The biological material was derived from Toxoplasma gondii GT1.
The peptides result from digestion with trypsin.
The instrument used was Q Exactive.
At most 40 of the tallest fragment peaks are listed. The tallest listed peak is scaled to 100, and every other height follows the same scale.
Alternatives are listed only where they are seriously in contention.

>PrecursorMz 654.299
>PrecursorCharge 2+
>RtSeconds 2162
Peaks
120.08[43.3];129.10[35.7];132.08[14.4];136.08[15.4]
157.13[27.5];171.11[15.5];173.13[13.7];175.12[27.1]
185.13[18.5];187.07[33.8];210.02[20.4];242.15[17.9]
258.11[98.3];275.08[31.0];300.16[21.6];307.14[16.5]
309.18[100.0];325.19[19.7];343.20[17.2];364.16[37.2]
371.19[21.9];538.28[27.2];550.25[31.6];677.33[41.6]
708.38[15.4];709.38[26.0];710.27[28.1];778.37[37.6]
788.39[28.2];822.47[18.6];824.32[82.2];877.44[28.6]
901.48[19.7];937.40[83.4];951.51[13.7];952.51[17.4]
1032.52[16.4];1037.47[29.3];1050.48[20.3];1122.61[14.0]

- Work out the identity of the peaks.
  307.14 → y2 +C[+57.0215]K
364.16 → y3 +G
550.25 → y4 +W
710.27 → y5 +C[+57.0215]
824.32 → y6 +N
937.40 → y7 +L
1050.48 → y8 +L
187.07 → b2 +AD
258.11 → b3 +A
371.19 → b4 +L
129.10 → y1-H2O
343.20 → a4
300.16 → internal DAL

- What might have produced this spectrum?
    ADALLNC[+57.0215]WGC[+57.0215]K, high

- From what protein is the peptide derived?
  Tetratricopeptide repeat-containing protein (TGGT1_294898, S7VXI5), residues 272 to 282.

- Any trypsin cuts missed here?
  No missed sites.

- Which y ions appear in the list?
  y2, y3, y4, y5, y6, y7 and y8.

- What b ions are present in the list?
  b2, b3 and b4.